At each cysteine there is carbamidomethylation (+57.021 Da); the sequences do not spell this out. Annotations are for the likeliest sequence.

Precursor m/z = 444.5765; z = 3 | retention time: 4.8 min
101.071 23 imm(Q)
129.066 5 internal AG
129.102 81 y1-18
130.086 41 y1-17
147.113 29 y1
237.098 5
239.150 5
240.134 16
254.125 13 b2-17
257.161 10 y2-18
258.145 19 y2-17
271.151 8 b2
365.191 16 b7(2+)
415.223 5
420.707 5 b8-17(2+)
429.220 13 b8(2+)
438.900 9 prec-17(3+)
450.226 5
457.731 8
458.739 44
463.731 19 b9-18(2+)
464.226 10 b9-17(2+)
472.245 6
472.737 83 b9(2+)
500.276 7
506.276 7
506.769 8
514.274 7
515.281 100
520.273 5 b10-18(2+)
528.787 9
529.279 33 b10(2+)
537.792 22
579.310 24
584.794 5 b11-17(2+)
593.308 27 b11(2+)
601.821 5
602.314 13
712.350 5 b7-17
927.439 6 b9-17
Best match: NRAGSSRQSIQK 99%
Formula: C52H94N22O19; Cleavages seen: 6 of 11; Neutral mass: 1330.708 Da; Residues whose order the peaks leave open: N1-R2, A3-R7

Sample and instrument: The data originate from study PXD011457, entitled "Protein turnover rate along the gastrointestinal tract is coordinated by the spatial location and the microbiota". This one is from Mus musculus. Recorded for this sample: fraction: SAX fraction pH 11. Digestion: trypsin. Ions fragmented via HCD.